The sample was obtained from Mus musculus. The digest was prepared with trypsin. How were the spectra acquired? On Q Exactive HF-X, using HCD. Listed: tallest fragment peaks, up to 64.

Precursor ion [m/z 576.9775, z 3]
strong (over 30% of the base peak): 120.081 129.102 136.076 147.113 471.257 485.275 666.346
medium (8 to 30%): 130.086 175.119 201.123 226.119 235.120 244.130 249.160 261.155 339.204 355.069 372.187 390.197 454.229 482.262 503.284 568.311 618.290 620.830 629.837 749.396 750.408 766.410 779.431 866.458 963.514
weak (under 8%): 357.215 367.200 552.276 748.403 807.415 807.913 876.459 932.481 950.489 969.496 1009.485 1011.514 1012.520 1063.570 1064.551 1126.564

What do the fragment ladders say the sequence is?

The 3+ precursor at m/z 576.9775 corresponds to a neutral mass of 1727.911 Da.

Stepping through the y ions from the C-terminus, beginning from water plus a proton (19.018):
y1 147.113: +128.095 = K
y2 261.155: +114.042 = N
y3 390.197: +129.042 = E
y4 503.284: +113.087 = L/I
y5 666.346: +163.062 = Y
y6 779.431: +113.085 = L/I
y7 866.458: +87.027 = S
y8 963.514: +97.056 = P
From the end of the y ladder to the whole peptide (MH+): 765.40 = a gap that this step does not resolve

b series from the N-terminal end, starting value H+ (1.007):
b2 244.130: +243.123 = a gap that fits D + K, or R + S (order open)
b3 357.215: +113.085 = L/I
b4 471.257: +114.042 = N
b5 568.311: +97.054 = P
b7 766.410: +198.099 = a gap that fits P + T (order open)
b9 950.489: +184.079 = a gap that fits P + S (order open)
b10 1063.570: +113.081 = L/I

Partial sequence: <243.123>LNP<198.099>PSLYLENK. L is written for L/I.

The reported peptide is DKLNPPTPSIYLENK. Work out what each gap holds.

The gap of 243.123 is DK, calculated 243.122.
The gap of 198.099 is PT, calculated 198.100.
Peptide mass: 1727.909 Da (calculated).

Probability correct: 99%
Identified fragments: 129.102 (y_1-H2O); 130.086 (y_1-NH3); 136.076 (immonium Y); 147.113 (y_1); 201.123 (SI internal); 226.119 (b_2-H2O); 244.130 (b_2); 261.155 (y_2); 339.204 (b_3-H2O); 357.215 (b_3); 372.187 (y_3-H2O); 390.197 (y_3); 454.229 (b_4-NH3); 471.257 (b_4); 482.262 (y_8++); 485.275 (y_4-H2O); 503.284 (y_4); 568.311 (b_5); 620.830 (y_11-H2O++); 629.837 (y_11++); 666.346 (y_5); 748.403 (b_7-H2O); 766.410 (b_7); 779.431 (y_6); 866.458 (y_7); 932.481 (b_9-H2O); 950.489 (b_9); 963.514 (y_8); 1063.570 (b_10)